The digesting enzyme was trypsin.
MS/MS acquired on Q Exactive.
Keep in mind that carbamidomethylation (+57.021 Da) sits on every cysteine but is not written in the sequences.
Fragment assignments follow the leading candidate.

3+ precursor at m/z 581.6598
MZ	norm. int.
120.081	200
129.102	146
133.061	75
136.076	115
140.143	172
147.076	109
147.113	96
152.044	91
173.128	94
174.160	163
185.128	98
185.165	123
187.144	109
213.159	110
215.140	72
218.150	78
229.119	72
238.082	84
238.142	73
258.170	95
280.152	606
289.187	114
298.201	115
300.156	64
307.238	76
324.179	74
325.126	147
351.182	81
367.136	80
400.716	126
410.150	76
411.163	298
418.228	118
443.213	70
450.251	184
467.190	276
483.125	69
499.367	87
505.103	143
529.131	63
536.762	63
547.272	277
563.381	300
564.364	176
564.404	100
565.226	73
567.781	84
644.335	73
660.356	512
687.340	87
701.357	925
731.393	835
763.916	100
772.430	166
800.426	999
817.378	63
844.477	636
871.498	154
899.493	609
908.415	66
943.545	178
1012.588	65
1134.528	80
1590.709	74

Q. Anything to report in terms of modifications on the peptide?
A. Yes. To report: deamidation on Q14.

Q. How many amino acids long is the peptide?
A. 17 residues long.

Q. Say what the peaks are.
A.
y1-H2O	129.10
y1	147.11
int AL	185.13
int VI-CO	185.17
int VI	213.16
y2	218.15
y3	289.19
b7++	351.18
b8++	400.72
y4	418.23
int AIEQ[+0.9840]	443.21
b9++	450.25
y5	547.27
b6	644.34
y6	660.36
b7	701.36
y7	731.39
a8	772.43
b8	800.43
y8	844.48
a9	871.50
b9	899.49
y9	943.55
b10	1012.59

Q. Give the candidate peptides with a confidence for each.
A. DRSTALGVVIAIEQ[+0.9840]AAK
Posterior probability: 99%
Alternatives: none in contention

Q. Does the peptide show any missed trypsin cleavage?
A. Yes, 1; the enzyme did not cut after R2.

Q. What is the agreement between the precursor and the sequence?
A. Error in ppm: +0.1 (calculated m/z 581.6597).

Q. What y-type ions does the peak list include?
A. y1, y2, y3, y4, y5, y6, y7, y8 and y9.